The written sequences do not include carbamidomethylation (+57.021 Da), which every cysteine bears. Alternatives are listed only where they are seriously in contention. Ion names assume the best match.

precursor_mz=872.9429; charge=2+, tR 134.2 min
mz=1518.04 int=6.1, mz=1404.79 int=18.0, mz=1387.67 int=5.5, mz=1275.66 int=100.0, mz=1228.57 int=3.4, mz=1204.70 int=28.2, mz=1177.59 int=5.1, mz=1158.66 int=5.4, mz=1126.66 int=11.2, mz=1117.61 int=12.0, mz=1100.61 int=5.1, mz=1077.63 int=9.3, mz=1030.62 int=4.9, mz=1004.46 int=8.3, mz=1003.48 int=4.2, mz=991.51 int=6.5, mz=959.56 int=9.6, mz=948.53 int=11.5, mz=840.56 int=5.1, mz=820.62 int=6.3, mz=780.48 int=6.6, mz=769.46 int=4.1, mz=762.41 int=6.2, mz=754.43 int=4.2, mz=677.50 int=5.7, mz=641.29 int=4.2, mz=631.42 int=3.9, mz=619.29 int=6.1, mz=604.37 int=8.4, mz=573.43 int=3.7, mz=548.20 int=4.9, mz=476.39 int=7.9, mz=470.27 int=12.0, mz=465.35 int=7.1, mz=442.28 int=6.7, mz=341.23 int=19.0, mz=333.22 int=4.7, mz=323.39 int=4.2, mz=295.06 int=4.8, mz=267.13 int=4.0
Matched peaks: y3 +SVK 333.22, y6 +AQV 631.42, y7 +M 762.41, y9 +AD 948.53, y10 +E 1077.63, y12 +PT 1275.66, y13 +E 1404.79, b3 +NLL 341.23, b4 +E 470.27, y13-NH3 1387.67, b3-H2O 323.39, b7-NH3 780.48, a4 442.28, a7 769.46, a8 840.56
Suggested sequence: NLLEPTEADMAQVSVK
How sure: 90%
Backbone bonds with an ion: 7 of 15
Observed mass: 1743.871 Da

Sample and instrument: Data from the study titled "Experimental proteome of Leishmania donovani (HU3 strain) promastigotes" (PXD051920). Source species: Leishmania donovani. Experimental condition: strain: HU3; material: promastigote cells; time: mid-logarithmic growth phase; medium: RPMI with 10% fetal bovine serum and hemin. The peptides result from digestion with trypsin. Spectra were acquired on LTQ Orbitrap Velos. The fragment scans are low resolution (about ±0.5 m/z).